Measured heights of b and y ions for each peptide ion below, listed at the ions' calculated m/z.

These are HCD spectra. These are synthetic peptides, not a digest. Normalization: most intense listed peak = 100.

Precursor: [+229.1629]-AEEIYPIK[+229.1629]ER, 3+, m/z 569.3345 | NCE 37
175.119 49 y1
301.207 13 b1
304.162 4 y2
331.213 3 y3²⁺
387.755 1 y4²⁺
430.250 22 b2
436.282 26 y5²⁺
517.813 16 y6²⁺
559.292 100 b3
574.355 20 y7²⁺
638.877 15 y8²⁺
661.419 7 y3
672.377 74 b4
701.921 12 b8²⁺
703.398 17 y9²⁺
766.442 36 b9²⁺
835.440 36 b5
871.556 54 y5
932.493 2 b6
1034.620 21 y6
1045.577 4 b7
1147.704 6 y7
1276.746 3 y8
1405.789 2 y9

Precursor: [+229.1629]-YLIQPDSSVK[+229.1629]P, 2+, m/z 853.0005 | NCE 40
393.234 93 b1
473.328 41 y2
506.318 100 b2
572.397 7 y3
619.402 55 b3
659.429 6 y4
746.461 22 y5
747.460 46 b4
795.469 5 b10²⁺
861.488 8 y6
958.541 25 y7
959.540 15 b6
1046.572 3 b7
1086.599 4 y8
1133.604 4 b8
1199.683 3 y9
1232.672 3 b9
1312.767 1 y10

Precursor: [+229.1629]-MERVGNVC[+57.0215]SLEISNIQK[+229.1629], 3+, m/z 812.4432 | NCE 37
323.681 4 b3²⁺
361.211 4 b1
376.276 69 y1
458.747 6 b6²⁺
490.253 4 b2
504.334 54 y2
508.281 2 b7²⁺
588.297 14 b8²⁺
617.418 18 y3
631.813 30 b9²⁺
646.354 4 b3
688.355 28 b10²⁺
731.461 19 y4
752.876 100 b11²⁺
802.444 2 b5
809.418 21 b12²⁺
818.493 49 y5
852.934 14 b13²⁺
909.956 20 b14²⁺
931.577 15 y6
966.498 3 b15²⁺
1060.620 8 y7
1262.618 2 b9
1504.745 4 b11

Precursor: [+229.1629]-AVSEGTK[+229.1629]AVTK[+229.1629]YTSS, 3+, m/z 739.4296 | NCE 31
301.207 52 b1
400.276 42 b2
487.308 11 b3
566.342 67 b7²⁺
601.861 70 b8²⁺
616.350 55 b4
651.395 94 b9²⁺
673.372 12 b5
701.919 23 b10²⁺
721.935 25 y9²⁺
800.969 100 y11²⁺
814.451 20 y5
865.490 14 y12²⁺
909.006 48 y13²⁺
915.498 44 y6
958.541 52 y14²⁺
1014.567 19 y7

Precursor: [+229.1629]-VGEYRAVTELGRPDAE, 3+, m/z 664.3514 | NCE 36
148.060 13 y1
219.098 9 y2
329.239 16 b1
386.260 10 b2
417.737 30 b5²⁺
431.177 30 y4
453.256 4 b6²⁺
502.790 6 b7²⁺
515.303 100 b3
553.314 9 b8²⁺
587.278 3 y5
617.835 37 b9²⁺
644.300 15 y6
657.344 3 y12²⁺
674.377 19 b10²⁺
678.366 11 b4
702.888 20 b11²⁺
738.876 52 y13²⁺
757.384 27 y7
780.938 3 b12²⁺
831.908 8 y15²⁺
886.427 10 y8
987.474 21 y9
1086.543 5 y10
1157.580 10 y11

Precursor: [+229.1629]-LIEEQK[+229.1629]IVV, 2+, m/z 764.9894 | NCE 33
217.155 1 y2
343.254 45 b1
344.252 6 y4²⁺
456.338 22 b2
585.381 16 b3
600.374 59 b6²⁺
656.916 100 b7²⁺
687.497 6 y4
706.450 96 b8²⁺
714.424 12 b4
815.555 11 y5
842.482 8 b5
944.598 10 y6
1073.640 17 y7
1186.724 15 y8